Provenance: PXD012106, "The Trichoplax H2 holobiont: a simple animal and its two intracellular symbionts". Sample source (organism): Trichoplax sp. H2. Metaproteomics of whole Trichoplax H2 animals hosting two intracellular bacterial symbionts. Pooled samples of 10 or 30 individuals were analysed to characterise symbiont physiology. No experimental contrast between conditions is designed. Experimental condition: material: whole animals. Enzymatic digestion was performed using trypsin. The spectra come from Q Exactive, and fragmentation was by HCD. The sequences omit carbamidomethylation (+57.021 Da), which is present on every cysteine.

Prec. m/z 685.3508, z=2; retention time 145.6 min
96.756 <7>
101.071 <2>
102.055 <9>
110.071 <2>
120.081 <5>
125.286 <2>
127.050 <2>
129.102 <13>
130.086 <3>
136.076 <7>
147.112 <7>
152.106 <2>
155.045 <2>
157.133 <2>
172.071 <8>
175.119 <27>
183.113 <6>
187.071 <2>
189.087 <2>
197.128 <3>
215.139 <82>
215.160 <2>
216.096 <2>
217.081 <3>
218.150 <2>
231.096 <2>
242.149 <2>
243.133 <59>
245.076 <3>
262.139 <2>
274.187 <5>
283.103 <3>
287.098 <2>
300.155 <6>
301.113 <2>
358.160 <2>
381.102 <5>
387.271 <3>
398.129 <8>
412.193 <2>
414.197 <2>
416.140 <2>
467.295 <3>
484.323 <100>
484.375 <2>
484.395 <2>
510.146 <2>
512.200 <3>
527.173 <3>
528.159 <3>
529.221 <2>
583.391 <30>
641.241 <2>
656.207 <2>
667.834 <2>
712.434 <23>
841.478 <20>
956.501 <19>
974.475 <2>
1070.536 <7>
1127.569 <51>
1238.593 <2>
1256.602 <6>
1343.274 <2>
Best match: IEGNDEEVPLVR
Probability correct: 99%
Modifications: none | Calculated monoisotopic mass: 1368.6885 Da | Explained intensity: 82% | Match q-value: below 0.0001 | Residues the ladder does not order: none
Explained peaks: 484.32 = y4, 215.14 = a2, 243.13 = b2, 1127.57 = y10, 583.39 = y5, 175.12 = y1, 712.43 = y6, 841.48 = y7, 956.50 = y8, 102.06 = immonium E, 172.07 = int(GN), 1070.54 = y9, 1256.60 = y11, 300.16 = b3, 274.19 = y2, 283.10 = int(EGN-H2O), 197.13 = int(VP), 467.30 = y4-NH3, 512.20 = b5-NH3, 217.08 = int(DE-CO), 245.08 = int(DE), 387.27 = y3, 416.14 = int(EGND), 529.22 = b5, 1238.59 = y11-H2O, 301.11 = int(EGN), 187.07 = int(EG), 414.20 = b4, 358.16 = int(EEV), 641.24 = b6-NH3, 287.10 = int(GND)